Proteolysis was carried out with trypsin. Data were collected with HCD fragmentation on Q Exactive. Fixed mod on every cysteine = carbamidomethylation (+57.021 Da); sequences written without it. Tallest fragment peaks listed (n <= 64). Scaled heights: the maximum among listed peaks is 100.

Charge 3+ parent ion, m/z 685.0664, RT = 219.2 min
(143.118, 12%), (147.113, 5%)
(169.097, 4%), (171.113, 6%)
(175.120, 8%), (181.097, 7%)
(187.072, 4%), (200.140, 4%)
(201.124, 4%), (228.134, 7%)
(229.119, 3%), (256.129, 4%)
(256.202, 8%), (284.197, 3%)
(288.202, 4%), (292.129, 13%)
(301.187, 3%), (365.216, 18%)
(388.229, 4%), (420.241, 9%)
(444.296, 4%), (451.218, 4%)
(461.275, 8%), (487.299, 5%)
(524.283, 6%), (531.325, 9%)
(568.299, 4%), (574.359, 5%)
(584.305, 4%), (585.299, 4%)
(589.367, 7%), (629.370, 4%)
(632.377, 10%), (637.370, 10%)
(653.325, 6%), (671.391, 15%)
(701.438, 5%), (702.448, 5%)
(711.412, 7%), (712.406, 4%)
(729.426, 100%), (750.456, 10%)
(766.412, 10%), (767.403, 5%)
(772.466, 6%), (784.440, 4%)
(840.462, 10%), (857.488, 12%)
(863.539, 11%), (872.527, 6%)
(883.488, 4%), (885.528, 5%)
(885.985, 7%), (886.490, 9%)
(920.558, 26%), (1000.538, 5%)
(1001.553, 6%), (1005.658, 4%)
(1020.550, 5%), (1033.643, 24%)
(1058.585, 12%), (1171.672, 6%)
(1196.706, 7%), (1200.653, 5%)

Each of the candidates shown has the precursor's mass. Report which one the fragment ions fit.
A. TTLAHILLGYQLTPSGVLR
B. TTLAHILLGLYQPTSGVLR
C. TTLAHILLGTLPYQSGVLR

TTLAHILLGLYQPTSGVLR, candidate B. How many b and y ions does each candidate match? 12 for A, 18 for B and 10 for C.

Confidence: 99%
Annotated peaks: 175.12 is y1; 288.20 is y2; 444.30 is y4; 531.33 is y5; 632.38 is y6; 729.43 is y7; 365.22 is y7++; 857.49 is y8; 1020.55 is y9; 524.28 is b5; 637.37 is b6; 750.46 is b7; 863.54 is b8; 920.56 is b9; 1033.64 is b10; 1196.71 is b11; 711.41 is b13++; 883.49 is b17++; 712.41 is y7-NH3; 840.46 is y8-NH3; 420.24 is y8-H2O++; 143.12 is int(LG-CO); 171.11 is int(LG); 284.20 is int(LLG); 292.13 is int(YQ)